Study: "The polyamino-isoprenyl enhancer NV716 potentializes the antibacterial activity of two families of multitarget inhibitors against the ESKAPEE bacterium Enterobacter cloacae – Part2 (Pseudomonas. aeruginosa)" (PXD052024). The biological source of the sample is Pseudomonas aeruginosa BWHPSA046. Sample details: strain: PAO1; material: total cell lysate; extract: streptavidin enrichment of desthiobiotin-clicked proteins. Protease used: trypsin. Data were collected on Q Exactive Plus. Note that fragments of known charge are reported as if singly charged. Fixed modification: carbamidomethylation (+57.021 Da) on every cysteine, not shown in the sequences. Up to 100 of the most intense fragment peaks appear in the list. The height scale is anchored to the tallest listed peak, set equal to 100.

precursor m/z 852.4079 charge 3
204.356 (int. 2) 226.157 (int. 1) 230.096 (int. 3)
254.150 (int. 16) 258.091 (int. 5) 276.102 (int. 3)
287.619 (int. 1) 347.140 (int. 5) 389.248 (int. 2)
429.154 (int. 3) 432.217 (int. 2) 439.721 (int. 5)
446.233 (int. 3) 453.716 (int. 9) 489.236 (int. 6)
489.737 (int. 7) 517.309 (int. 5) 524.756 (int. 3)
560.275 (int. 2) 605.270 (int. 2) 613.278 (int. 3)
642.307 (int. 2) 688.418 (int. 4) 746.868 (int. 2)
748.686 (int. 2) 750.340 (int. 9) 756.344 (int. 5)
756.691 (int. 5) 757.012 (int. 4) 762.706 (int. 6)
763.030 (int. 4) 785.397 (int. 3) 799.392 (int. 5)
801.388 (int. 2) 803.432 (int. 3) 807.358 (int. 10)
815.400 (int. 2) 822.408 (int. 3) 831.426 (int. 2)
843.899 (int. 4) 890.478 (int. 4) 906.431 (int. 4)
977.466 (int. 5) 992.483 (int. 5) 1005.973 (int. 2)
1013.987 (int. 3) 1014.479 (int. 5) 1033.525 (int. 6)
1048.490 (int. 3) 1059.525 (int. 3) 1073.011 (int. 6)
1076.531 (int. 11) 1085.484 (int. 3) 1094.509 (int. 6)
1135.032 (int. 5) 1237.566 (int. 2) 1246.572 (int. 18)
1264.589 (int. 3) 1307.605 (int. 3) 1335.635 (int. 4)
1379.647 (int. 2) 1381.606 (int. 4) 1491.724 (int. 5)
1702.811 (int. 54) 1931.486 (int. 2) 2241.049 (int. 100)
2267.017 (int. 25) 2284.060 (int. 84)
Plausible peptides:
* GTLPCGNLAHGVAACGESDK(+43.01)QTLR [0.35]
* none of these [0.65]
Neutral mass: 2554.202 Da
Assignments:
mz,ion
254.150,b3-18
389.248,y3
429.154,int(PCGN)
517.309,y4
613.278,int(PCGNLA)
688.418,y5
803.432,y6
890.478,y7
1013.987,y19^2
1059.525,y9-17
1076.531,y9
1085.484,y20-17^2
1307.605,y11
2267.017,y21-17
2284.060,y21